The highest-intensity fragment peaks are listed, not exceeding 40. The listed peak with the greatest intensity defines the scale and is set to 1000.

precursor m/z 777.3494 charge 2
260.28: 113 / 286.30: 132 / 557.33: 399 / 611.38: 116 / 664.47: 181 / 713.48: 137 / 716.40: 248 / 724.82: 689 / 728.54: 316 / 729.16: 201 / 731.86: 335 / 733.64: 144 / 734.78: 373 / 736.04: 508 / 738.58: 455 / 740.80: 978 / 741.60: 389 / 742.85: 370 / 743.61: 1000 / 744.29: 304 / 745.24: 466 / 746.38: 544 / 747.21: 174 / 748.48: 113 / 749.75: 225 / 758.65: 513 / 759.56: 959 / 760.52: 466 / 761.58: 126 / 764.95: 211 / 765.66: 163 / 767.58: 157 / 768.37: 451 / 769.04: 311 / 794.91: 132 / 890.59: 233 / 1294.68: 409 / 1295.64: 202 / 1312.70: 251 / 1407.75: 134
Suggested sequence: KLSGC(pam)SQDC(cam)EDLK (very weak)
Peak labels: 260.28 is y2, 664.47 is y5, 713.48 is y12++, 768.37 is precursor-H2O++, 890.59 is b8, 1294.68 is b11, 1295.64 is b11 isotope, 1312.70 is y11, 1407.75 is b12

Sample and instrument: Source species: Homo sapiens. The study compares the proteome of ruptured (ulcerated) regions of human carotid atherosclerotic plaques with stable plaque tissue from the same specimens, using the PROTOMAP approach. Conditions of this sample: material: carotid atherosclerotic plaque tissue; clinical group: carotid atherosclerosis; method: SDS-PAGE in-gel tryptic digest, label-free LC-MS/MS; fraction: gel band 1. The enzyme used for digestion was trypsin. Fragmented using CID. Expect fragment mass errors of up to 0.5 m/z.